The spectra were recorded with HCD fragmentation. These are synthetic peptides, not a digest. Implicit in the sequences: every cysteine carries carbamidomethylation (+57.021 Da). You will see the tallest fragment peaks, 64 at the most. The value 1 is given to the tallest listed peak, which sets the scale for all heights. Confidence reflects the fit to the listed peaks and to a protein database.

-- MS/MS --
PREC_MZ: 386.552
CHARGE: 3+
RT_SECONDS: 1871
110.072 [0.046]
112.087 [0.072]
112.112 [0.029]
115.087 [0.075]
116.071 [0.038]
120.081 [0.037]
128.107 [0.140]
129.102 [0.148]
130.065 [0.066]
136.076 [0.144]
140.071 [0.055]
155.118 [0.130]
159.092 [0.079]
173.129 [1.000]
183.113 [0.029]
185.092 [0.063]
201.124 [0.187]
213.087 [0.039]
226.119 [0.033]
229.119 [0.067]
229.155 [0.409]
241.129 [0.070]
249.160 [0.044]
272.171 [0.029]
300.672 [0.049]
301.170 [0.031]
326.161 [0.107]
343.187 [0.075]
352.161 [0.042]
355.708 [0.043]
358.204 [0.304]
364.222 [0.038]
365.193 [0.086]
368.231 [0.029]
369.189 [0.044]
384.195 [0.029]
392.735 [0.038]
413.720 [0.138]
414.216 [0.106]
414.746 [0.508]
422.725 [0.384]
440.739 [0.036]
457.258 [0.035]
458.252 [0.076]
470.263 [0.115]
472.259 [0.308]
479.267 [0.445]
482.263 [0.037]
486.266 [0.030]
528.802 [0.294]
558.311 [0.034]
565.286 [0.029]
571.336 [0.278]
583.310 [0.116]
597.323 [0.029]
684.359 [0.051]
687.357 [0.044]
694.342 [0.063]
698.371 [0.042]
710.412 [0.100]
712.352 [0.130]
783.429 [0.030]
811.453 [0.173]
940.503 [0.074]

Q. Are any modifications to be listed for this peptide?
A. No.

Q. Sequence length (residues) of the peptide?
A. A total of 9 residues.

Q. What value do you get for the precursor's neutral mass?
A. Evaluating 3 × (m/z − 1.00728) gives 1156.634 Da.

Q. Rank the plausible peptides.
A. TVETRWRPL (99%)

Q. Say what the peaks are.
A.
m/z 112.09: immonium R-NH3
m/z 159.09: immonium W
m/z 173.13: a(2)
m/z 183.11: b(2)-H2O
m/z 201.12: b(2)
m/z 229.12: internal VE
m/z 229.16: y(2)
m/z 343.19: internal RW
m/z 355.71: y(5)-NH3(2+)
m/z 364.22: y(5)(2+)
m/z 368.23: y(3)-NH3
m/z 414.75: y(6)(2+)
m/z 470.26: y(7)-H2O(2+)
m/z 479.27: y(7)(2+)
m/z 486.27: internal VETR
m/z 528.80: y(8)(2+)
m/z 571.34: y(4)
m/z 710.41: y(5)-NH3
m/z 811.45: y(6)-NH3
m/z 940.50: y(7)-NH3

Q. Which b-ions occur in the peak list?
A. b2.

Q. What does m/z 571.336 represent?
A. m/z 571.336 is y(4): the last 4 residues (WRPL), charge 1+.